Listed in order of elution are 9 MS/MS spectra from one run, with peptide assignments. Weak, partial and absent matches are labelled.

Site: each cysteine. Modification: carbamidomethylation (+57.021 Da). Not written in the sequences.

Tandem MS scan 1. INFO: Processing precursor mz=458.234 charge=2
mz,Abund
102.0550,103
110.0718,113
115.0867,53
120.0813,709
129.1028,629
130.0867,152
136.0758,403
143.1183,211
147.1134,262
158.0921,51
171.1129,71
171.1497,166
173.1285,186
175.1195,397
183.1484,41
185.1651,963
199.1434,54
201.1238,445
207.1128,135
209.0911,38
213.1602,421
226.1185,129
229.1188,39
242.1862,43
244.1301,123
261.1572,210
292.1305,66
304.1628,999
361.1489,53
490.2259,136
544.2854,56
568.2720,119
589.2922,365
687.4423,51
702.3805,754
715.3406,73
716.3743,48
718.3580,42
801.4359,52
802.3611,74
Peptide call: LSFGSYNK
Posterior probability: 0.99
Peak identities:
120.0813 immonium F
129.1028 y1-H2O
130.0867 y1-NH3
136.0758 immonium Y
147.1134 y1
173.1285 a2
201.1238 b2
244.1301 y2-NH3
261.1572 y2
292.1305 int. SFG
568.2720 y5
715.3406 y6
802.3611 y7

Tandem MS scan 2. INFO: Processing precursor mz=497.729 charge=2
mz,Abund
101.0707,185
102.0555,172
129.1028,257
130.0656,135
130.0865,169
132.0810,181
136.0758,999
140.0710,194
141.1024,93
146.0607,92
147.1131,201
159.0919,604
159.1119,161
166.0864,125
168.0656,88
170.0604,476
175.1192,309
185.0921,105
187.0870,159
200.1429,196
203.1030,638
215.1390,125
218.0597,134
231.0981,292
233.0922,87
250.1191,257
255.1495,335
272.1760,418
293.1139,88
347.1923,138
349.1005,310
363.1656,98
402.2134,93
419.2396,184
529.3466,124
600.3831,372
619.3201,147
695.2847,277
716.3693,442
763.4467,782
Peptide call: WICGMAEK
Posterior probability: 0.90
Peak identities:
102.0555 immonium E
129.1028 y1-H2O
130.0865 y1-NH3
147.1131 y1
159.0919 immonium W
272.1760 a2
347.1923 y3
695.2847 y6

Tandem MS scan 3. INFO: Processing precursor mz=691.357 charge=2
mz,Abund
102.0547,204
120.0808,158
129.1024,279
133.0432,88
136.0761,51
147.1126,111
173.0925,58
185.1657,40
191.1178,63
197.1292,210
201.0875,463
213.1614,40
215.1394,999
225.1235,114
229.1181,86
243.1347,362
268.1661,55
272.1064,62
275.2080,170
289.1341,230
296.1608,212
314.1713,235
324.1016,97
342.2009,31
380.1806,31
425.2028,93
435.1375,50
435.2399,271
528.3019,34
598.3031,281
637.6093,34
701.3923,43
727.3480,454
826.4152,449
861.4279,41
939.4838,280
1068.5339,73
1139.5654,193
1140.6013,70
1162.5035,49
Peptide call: ELAELVEYCKK
Posterior probability: 0.99
Peak identities:
102.0547 a1
129.1024 y1-H2O
133.0432 immonium C(cam)
136.0761 immonium Y
147.1126 y1
173.0925 int. AE-CO
185.1657 int. LV-CO
201.0875 int. AE
213.1614 int. LV
215.1394 a2
225.1235 b2-H2O
229.1181 int. VE
243.1347 b2
275.2080 y2
289.1341 int. CK
296.1608 b3-H2O
314.1713 b3
324.1016 int. YC
342.2009 int. ELV
425.2028 b4-H2O
435.2399 y3
598.3031 y4
727.3480 y5
826.4152 y6
939.4838 y7
1068.5339 y8
1139.5654 y9

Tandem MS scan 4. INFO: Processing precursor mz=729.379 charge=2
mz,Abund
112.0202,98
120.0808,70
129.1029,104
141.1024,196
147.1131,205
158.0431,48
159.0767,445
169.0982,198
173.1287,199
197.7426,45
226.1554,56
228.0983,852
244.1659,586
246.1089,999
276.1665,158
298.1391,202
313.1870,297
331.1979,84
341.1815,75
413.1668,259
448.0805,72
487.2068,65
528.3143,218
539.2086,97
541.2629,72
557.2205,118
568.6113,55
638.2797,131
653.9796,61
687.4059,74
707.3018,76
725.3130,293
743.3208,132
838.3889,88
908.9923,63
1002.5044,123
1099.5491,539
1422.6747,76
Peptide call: TGSIPAEDGSVSIPK
Posterior probability: 0.99
Peak identities:
129.1029 y1-H2O
141.1024 int. PA-CO
147.1131 y1
159.0767 b2
169.0982 int. PA
226.1554 y2-H2O
228.0983 b3-H2O
244.1659 y2
246.1089 b3
298.1391 int. PAE
341.1815 b4-H2O
413.1668 int. PAED
557.2205 int. PAEDGS
687.4059 y7
1002.5044 y10

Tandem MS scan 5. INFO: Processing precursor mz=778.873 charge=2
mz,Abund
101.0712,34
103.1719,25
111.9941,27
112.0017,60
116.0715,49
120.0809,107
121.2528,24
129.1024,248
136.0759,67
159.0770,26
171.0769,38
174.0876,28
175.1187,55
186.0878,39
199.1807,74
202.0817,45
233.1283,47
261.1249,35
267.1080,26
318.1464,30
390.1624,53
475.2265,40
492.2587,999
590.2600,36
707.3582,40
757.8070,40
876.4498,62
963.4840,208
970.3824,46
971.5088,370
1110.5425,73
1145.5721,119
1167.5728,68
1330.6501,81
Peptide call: STNSGFSAVVDPYGR
Posterior probability: 0.90
Peak identities:
120.0809 immonium F
136.0759 immonium Y
159.0770 int. SA
171.0769 b2-H2O
174.0876 int. NS-CO
175.1187 y1
202.0817 int. NS
390.1624 b4
475.2265 y4-NH3
492.2587 y4
590.2600 y5-NH3
876.4498 y8
963.4840 y9
1110.5425 y10
1167.5728 y11

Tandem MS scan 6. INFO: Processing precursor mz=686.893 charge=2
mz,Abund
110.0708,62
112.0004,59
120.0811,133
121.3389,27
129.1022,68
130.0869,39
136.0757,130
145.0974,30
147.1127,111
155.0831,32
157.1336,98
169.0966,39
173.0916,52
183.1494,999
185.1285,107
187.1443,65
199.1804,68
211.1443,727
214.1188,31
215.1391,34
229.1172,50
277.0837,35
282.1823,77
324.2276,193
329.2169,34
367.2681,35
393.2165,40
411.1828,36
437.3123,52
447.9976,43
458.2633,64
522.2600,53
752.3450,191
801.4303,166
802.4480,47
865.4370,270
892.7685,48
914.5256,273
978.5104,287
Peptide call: LAPIIITEEM(+15.99)VK
Posterior probability: 0.99
Peak identities:
129.1022 y1-H2O
130.0869 y1-NH3
147.1127 y1
157.1336 a2
185.1285 b2
282.1823 b3
324.2276 int. PII
329.2169 y3-CH4SO
393.2165 y3
437.3123 int. PIII
458.2633 y4-CH4SO
522.2600 y4
752.3450 y6
801.4303 y7-CH4SO
865.4370 y7
914.5256 y8-CH4SO
978.5104 y8

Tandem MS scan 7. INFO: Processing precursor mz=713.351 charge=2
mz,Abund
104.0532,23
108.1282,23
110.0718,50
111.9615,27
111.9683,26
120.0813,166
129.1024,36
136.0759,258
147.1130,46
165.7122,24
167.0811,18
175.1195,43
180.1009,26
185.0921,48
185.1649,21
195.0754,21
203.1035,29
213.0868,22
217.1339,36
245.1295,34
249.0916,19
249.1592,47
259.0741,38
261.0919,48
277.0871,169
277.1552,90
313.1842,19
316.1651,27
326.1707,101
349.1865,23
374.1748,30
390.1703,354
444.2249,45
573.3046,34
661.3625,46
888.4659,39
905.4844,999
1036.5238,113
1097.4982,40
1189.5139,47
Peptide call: M(+15.99)ELMPFAQISSR
Posterior probability: 0.99
Peak identities:
104.0532 immonium M
120.0813 immonium F
175.1195 y1
213.0868 b2-CH4SO
217.1339 int. PF-CO
245.1295 int. PF
249.0916 a2
259.0741 b2-H2O
277.0871 b2
316.1651 int. PFA
326.1707 b3-CH4SO
349.1865 y3
374.1748 int. ELM
390.1703 b3
444.2249 int. PFAQ
573.3046 y5-NH3
661.3625 y6
888.4659 y8-NH3
905.4844 y8
1036.5238 y9

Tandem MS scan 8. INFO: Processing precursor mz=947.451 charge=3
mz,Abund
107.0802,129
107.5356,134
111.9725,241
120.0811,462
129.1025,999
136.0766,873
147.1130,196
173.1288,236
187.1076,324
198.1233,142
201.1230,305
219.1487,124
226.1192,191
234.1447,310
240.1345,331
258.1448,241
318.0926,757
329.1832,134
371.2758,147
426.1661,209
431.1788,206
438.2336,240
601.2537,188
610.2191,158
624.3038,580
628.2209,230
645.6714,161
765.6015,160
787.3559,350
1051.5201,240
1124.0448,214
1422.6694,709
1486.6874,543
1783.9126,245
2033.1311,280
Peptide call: ISDDYFVSVAEKPQM(+15.99)EVVYGEGFSK
Posterior probability: 0.90
Peak identities:
120.0811 immonium F
129.1025 y1-H2O
136.0766 immonium Y
147.1130 y1
173.1288 a2
187.1076 int. VS
198.1233 int. PQ-CO
201.1230 b2
226.1192 int. PQ
234.1447 y2
240.1345 int. EK-H2O
258.1448 int. EK
318.0926 int. SDD
329.1832 int. AEK
426.1661 int. DYF
431.1788 b4
438.2336 y4
624.3038 y6
787.3559 y7
1124.0448 y20^2
1486.6874 y13

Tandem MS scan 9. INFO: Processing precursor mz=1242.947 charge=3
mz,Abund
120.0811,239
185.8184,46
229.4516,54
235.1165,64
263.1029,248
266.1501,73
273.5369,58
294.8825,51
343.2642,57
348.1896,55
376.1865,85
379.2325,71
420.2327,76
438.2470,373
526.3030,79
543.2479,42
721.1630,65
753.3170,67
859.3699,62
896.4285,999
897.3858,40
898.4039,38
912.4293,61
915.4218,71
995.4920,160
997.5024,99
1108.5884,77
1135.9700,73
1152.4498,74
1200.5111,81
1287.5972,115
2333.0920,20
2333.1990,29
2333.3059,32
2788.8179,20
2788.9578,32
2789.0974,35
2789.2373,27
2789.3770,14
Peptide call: FDLTPPALFSGDNM(+15.99)QISNNNIEALIVPMETPHGK
Posterior probability: 0.60
Also possible: anything else (0.40)
Peak identities:
120.0811 immonium F
263.1029 b2
266.1501 int. PPA
348.1896 a3
376.1865 b3
379.2325 int. PPAL
420.2327 y4-H2O
438.2470 y4
526.3030 int. PPALF
896.4285 y8
995.4920 y9
1108.5884 y10

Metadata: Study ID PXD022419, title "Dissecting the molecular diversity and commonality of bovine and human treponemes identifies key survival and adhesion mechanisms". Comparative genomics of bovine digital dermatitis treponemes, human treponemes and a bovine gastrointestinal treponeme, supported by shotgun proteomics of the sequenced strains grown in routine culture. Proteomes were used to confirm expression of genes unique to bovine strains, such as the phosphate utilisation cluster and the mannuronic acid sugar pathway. Peptides were generated by digestion with trypsin. MS instrument: Q Exactive.